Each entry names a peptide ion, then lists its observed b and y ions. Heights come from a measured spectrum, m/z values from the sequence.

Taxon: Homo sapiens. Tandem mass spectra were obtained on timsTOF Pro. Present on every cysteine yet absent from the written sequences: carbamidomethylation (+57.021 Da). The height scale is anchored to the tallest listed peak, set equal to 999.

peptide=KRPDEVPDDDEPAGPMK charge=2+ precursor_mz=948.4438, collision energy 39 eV
285.203 566 b2
375.206 999 y3
432.228 633 y4
497.283 782 b4
600.317 932 y6
626.326 699 b5
725.394 366 b6
729.360 400 y7
844.387 200 y8
937.474 466 b8
959.414 166 y9
1052.501 682 b9
1167.528 500 b10
1171.494 200 y11
1521.682 366 b14

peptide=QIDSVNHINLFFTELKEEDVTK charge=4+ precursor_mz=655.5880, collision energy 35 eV
248.160 415 y2
347.229 999 y3
424.722 453 y7^2
454.235 215 b8^2
462.256 469 y4
481.264 407 y8^2
511.257 515 b9^2
545.785 469 y9^2
591.298 323 y5
596.309 238 y10^2
657.320 200 b6
669.843 169 y11^2
720.341 484 y6
794.379 730 b7
799.919 77 y13^2
848.436 85 y7
886.454 315 b15^2
961.520 184 y8
1090.563 261 y9
1191.610 392 y10

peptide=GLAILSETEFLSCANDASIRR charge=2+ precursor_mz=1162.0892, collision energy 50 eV
242.150 877 b3
355.234 268 b4
531.336 268 y4
555.350 877 b6
602.373 999 y5

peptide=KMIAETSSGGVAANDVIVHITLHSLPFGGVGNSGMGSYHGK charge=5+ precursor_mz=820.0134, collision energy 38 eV
204.134 95 y2
260.143 455 b2
337.681 345 b6^2
341.193 874 y3
373.227 999 b3
418.690 367 y8^2
444.264 632 b4
462.206 433 y9^2
481.734 485 b10^2
504.257 184 y4
519.227 455 y10^2
531.268 566 b11^2
547.738 73 y11^2
566.787 397 b12^2
573.307 558 b5
591.289 162 y5
602.306 345 b13^2
625.783 279 y13^2
648.310 543 y6
654.294 646 y14^2
659.327 301 b14^2
674.354 316 b6
716.840 698 b15^2
727.828 367 y15^2
761.386 338 b7
766.375 235 b16^2
776.354 551 y16^2
779.350 463 y7
822.917 81 b17^2
832.896 330 y17^2
836.372 720 y8
848.418 404 b8
876.412 206 y18^2
905.440 455 b9
923.404 463 y9
962.461 970 b10
997.522 345 b20^2
1001.484 323 y20^2
1037.447 81 y10
1048.046 404 b21^2
1052.007 294 y21^2
1061.530 191 b11
1094.468 294 y11
1104.588 588 b22^2
1108.549 338 y22^2
1132.567 279 b12
1177.079 88 y23^2
1216.634 330 b24^2
1226.613 176 y24^2
1250.558 235 y13
1273.176 169 b25^2
1307.580 191 y14
1332.689 206 y26^2
1454.648 206 y15
1551.701 330 y16
1644.826 264 b17

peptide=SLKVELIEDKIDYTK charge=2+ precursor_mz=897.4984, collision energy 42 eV
248.160 318 y2
329.218 999 b3
411.224 490 y3
428.287 563 b4
526.251 381 y4
557.329 427 b5
639.335 91 y5
670.413 173 b6
767.430 272 y6
783.497 581 b7
882.457 436 y7
1011.499 481 y8
1124.583 291 y9
1237.667 91 y10
1268.746 218 b11
1366.710 363 y11
1383.773 91 b12
1546.836 100 b13

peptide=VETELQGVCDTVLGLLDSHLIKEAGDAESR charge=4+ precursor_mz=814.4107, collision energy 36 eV
262.151 288 y2
391.194 279 y3
459.209 198 b4
462.231 513 y4
572.293 432 b5
594.815 585 y11^2
634.279 360 y6
663.344 90 y12^2
700.351 306 b6
705.316 216 y7
757.373 117 b7
820.916 342 y15^2
834.359 117 y8
856.441 270 b8
877.458 999 y16^2
905.968 702 y17^2
962.454 108 y9
962.510 189 y18^2
1012.045 225 y19^2
1016.472 90 b9
1062.568 513 y20^2
1075.538 288 y10
1090.549 360 b20^2
1120.082 441 y21^2
1188.622 216 y11
1232.546 225 b11
1339.689 189 b25^2
1342.171 99 y25^2

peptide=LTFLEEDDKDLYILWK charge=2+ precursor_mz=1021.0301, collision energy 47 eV
333.192 999 y2
362.207 323 b3
446.276 686 y3
475.292 626 b4
559.360 272 y4
604.334 807 b5
722.424 484 y5
733.377 444 b6
848.404 424 b7
963.431 101 b8
1437.726 242 y11
1482.700 222 b12

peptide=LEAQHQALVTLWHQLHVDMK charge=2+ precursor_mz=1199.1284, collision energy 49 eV
243.134 999 b2
393.180 366 y3
442.230 699 b4
629.308 916 y5
707.347 599 b6
742.392 400 y6
778.384 166 b7
870.450 450 y7
891.468 183 b8
990.537 616 b9
1007.509 833 y8
1204.668 333 b11
1506.789 416 y12
1690.910 450 y14

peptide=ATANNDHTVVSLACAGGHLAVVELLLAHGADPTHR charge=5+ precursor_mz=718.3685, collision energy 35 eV
312.178 109 y2
413.178 210 b8^2
445.715 174 y8^2
462.712 88 b9^2
472.215 55 b5
481.234 168 y9^2
510.278 999 y4
512.246 141 b10^2
537.776 250 y10^2
555.762 80 b11^2
594.318 103 y11^2
612.304 55 b12^2
625.305 136 y5
650.860 101 y12^2
696.342 103 y6
715.381 46 y13^2
724.301 86 b7
753.364 243 y7
764.915 71 y14^2
814.449 23 y15^2
825.349 122 b8
849.968 126 y16^2
890.423 23 y8
906.510 97 y17^2
924.417 59 b9
945.450 46 b19^2
961.460 229 y9
975.039 139 y18^2
980.968 222 b20^2
1023.485 21 b10
1030.503 23 b21^2
1067.579 105 y21^2
1074.544 84 y10
1080.037 166 b22^2
1110.517 21 b11
1147.595 145 y22^2
1187.628 57 y11
1223.601 23 b12
1294.639 67 b13
1528.823 88 y14

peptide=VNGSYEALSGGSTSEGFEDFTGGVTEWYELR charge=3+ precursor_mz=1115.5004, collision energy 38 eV
288.203 251 y2
417.246 132 y3
498.743 569 y7^2
521.235 318 b5
548.277 450 y8^2
580.309 516 y4
605.299 377 y10^2
650.278 146 b6
655.822 298 y11^2
721.315 999 b7
729.357 271 y12^2
766.388 337 y5
786.870 351 y13^2
834.399 470 b8
895.431 522 y6
921.431 79 b9
924.926 212 y15^2
953.436 298 y16^2
978.453 311 b10
996.479 337 y7
1017.958 397 y17^2
1035.474 443 b11
1061.474 337 y18^2
1095.547 609 y8
1111.997 318 y19^2
1122.506 66 b12
1152.568 152 y9
1155.513 66 y20^2
1184.024 357 y21^2
1209.590 146 y10
1212.535 278 y22^2
1256.051 417 y23^2
1310.586 384 b14
1310.638 192 y11
1312.593 284 y24^2